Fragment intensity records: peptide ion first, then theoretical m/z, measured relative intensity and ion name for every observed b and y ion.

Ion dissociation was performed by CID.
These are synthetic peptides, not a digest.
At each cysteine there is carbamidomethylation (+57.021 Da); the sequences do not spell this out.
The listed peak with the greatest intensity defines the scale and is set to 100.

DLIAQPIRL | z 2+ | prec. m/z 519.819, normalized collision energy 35
229.118 36.0 b2
288.203 21.0 y2
313.703 6.0 y5^2
342.202 51.0 b3
349.221 1.0 y6^2
401.287 1.0 y3
405.763 34.0 y7^2
413.239 36.0 b4
454.272 61.0 b8^2
498.340 100.0 y4
541.298 36.0 b5
626.398 44.0 y5
638.351 1.0 b6
697.436 92.0 y6
751.435 16.0 b7
810.520 22.0 y7
907.536 4.0 b8

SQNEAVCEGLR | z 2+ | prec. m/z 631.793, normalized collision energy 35
216.098 24.0 b2
288.203 5.0 y2
330.141 7.0 b3
345.224 35.0 y3
459.183 31.0 b4
467.227 1.0 y8^2
474.267 22.0 y4
524.248 13.0 y9^2
530.221 22.0 b5
588.277 3.0 y10^2
733.366 81.0 y6
789.320 9.0 b7
804.403 100.0 y7
918.362 11.0 b8
933.446 28.0 y8
975.384 4.0 b9
1047.489 100.0 y9
1088.468 12.0 b10

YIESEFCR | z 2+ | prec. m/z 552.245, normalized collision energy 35
175.119 2.0 y1
277.155 27.0 b2
335.150 4.0 y2
406.197 13.0 b3
414.171 3.0 y6^2
482.218 17.0 y3
493.229 3.0 b4
611.261 6.0 y4
622.272 7.0 b5
698.293 31.0 y5
769.340 2.0 b6
827.335 100.0 y6
929.371 3.0 b7
940.419 2.0 y7

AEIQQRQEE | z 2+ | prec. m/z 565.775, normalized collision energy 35
201.087 16.0 b2
277.103 8.0 y2
314.171 20.0 b3
363.698 2.0 b6^2
405.162 9.0 y3
427.728 7.0 b7^2
442.230 11.0 b4
465.736 60.0 y7^2
492.249 100.0 b8^2
530.257 2.0 y8^2
561.263 15.0 y4
689.321 31.0 y5
726.389 14.0 b6
817.380 26.0 y6
854.448 29.0 b7
930.464 7.0 y7
983.490 7.0 b8

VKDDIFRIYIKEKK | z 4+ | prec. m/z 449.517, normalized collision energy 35
147.113 3.0 y1
228.171 5.0 b2
229.616 2.0 b4^2
275.208 4.0 y2
343.198 3.0 b3
359.692 1.0 b6^2
404.250 4.0 y3
437.743 10.0 b7^2
458.225 10.0 b4
484.957 8.0 y11^3
494.285 3.0 b8^2
507.621 9.0 b12^3
523.300 100.0 y12^3
532.345 7.0 y4
539.343 1.0 y8^2
550.319 63.0 b13^3
565.998 66.0 y13^3
571.309 2.0 b5
575.816 6.0 b9^2
612.877 9.0 y9^2
632.358 11.0 b10^2
645.429 2.0 y5
669.419 5.0 y10^2
696.406 2.0 b11^2
718.377 1.0 b6
726.932 3.0 y11^2
760.927 2.0 b12^2
784.446 8.0 y12^2

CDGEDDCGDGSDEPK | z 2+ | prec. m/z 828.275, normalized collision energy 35
244.166 19.0 y2
276.065 11.0 b2
333.086 20.0 b3
373.208 27.0 y3
374.161 1.0 y7^2
462.129 26.0 b4
482.687 2.0 y9^2
488.235 11.0 y4
575.267 12.0 y5
577.156 27.0 b5
597.714 6.0 y11^2
632.289 77.0 y6
690.746 18.0 y13^2
692.183 24.0 b6
747.316 35.0 y7
748.260 25.0 y14^2
804.337 87.0 y8
852.213 13.0 b7
909.235 10.0 b8
964.368 69.0 y9
1024.262 52.0 b9
1079.395 66.0 y10
1081.283 8.0 b10
1168.315 11.0 b11
1194.422 100.0 y11
1283.342 29.0 b12
1323.464 13.0 y12
1380.486 34.0 y13
1412.385 25.0 b13
1495.513 5.0 y14
1509.438 6.0 b14

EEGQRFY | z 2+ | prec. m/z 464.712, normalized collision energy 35
182.081 100.0 y1
259.092 4.5 b2
329.150 22.7 y2
335.669 13.6 y5^2
374.175 15.9 b6^2
444.173 2.3 b4
485.251 43.2 y3
600.274 4.5 b5
613.309 2.3 y4
670.331 18.2 y5
747.342 22.7 b6

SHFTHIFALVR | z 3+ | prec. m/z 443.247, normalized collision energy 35
175.119 7.0 y1
225.098 29.0 b2
274.187 5.0 y2
303.192 2.0 y5^2
305.640 25.0 b5^2
359.734 15.0 y6^2
362.182 52.0 b6^2
372.167 6.0 b3
387.271 15.0 y3
428.264 16.0 y7^2
435.716 16.0 b7^2
458.309 49.0 y4
471.235 15.0 b8^2
473.214 2.0 b4
478.787 9.0 y8^2
527.777 4.0 b9^2
552.322 43.0 y9^2
577.311 2.0 b10^2
605.377 100.0 y5
610.273 60.0 b5
620.851 3.0 y10^2
718.461 13.0 y6
723.357 7.0 b6